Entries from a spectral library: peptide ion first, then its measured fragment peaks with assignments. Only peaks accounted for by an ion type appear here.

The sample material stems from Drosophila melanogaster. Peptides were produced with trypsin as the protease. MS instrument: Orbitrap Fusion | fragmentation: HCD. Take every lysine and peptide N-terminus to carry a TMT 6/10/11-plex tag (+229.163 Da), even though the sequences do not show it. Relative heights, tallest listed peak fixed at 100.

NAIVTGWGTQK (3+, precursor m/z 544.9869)
141.066	4	TG-H2O internal
159.077	4	TG internal
159.092	69	Imm-W
216.113	8	GW-CO internal
230.170	25	tag ion
244.108	7	GW internal
244.157	8	y2-NH3²⁺
322.700	13	y4-H2O²⁺
344.213	12	b1
376.275	58	y1
387.255	10	a2
415.250	64	b2
487.307	22	y2-NH3
500.339	13	a3
504.334	42	y2
528.334	100	b3
599.407	5	a4
605.381	22	y3
627.402	55	b4
644.392	26	y4-H2O
662.403	54	y4
710.439	5	b5-H2O
728.450	26	b5
767.461	14	b6-H2O
785.471	47	b6
848.482	4	y5
887.493	4	y6-H2O
905.504	5	y6
Conf.: 99%